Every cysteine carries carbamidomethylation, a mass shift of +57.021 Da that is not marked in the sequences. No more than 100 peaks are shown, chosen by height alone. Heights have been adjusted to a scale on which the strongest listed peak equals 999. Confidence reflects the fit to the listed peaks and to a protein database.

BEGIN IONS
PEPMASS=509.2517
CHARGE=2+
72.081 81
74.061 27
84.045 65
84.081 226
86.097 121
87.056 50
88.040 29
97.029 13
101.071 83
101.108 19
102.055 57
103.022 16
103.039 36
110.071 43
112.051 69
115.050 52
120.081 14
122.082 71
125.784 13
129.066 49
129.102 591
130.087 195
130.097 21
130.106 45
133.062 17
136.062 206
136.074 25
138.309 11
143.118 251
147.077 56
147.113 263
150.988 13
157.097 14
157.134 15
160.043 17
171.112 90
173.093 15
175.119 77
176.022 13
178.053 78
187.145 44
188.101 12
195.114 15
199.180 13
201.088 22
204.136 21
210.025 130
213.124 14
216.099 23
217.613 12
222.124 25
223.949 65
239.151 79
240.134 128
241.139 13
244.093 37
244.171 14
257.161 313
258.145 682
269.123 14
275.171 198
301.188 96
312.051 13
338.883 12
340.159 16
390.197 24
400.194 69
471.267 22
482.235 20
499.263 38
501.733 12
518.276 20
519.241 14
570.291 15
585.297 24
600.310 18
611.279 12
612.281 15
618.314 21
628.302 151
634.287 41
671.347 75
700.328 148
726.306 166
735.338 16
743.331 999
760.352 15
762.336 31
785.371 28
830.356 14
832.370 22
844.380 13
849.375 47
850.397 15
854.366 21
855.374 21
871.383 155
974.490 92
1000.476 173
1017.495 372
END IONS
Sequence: (carb)-AERVEDQK - very likely, 85%; something unlisted - long shot, 15%
Formula: C40H68N14O17 | Monoisotopic mass: 1016.4887 Da | Precursor error: +0.2 ppm | Share of listed intensity explained: 63% | Backbone bonds with an ion: 7 of 7 | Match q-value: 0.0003
Ion assignments:
72.081 → imm. V
84.045 → imm. E-H2O
84.081 → imm. K-NH3
87.056 → a1
88.040 → imm. D
101.071 → imm. Q
101.108 → imm. K
102.055 → imm. E
115.050 → b1
129.102 → y1-H2O
130.087 → y1-NH3
130.106 → y1-H2O 13C
147.113 → y1
216.099 → a2
244.093 → b2
257.161 → y2-H2O
258.145 → y2-NH3
275.171 → y2
390.197 → y3
400.194 → b3
471.267 → a4
482.235 → b4-NH3
499.263 → b4
519.241 → y4
600.310 → a5
611.279 → b5-NH3
618.314 → y5
628.302 → b5
726.306 → b6-NH3
743.331 → b6
854.366 → b7-NH3
855.374 → b7-NH3 13C
871.383 → b7
1017.495 → p

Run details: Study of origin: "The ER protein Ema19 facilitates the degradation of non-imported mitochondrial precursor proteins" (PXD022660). Species listed for the study: Chlamydomonas reinhardtii and Saccharomyces cerevisiae. Yeast grown in full glucose medium, glass-bead lysis, GFP-Trap pull-down, on-bead trypsin digest, C18 stage tips; 30 cm C18 column, 90 min gradient, Q Exactive HF, data-dependent top15 HCD. The sample: material: cell lysate; medium: full medium with 2% glucose; extract: GFP-Trap co-immunoprecipitation, on-bead tryptic digest. Cleaved with trypsin. Instrument | Q Exactive HF. Charge deconvolution was applied to those fragments whose charge was readable.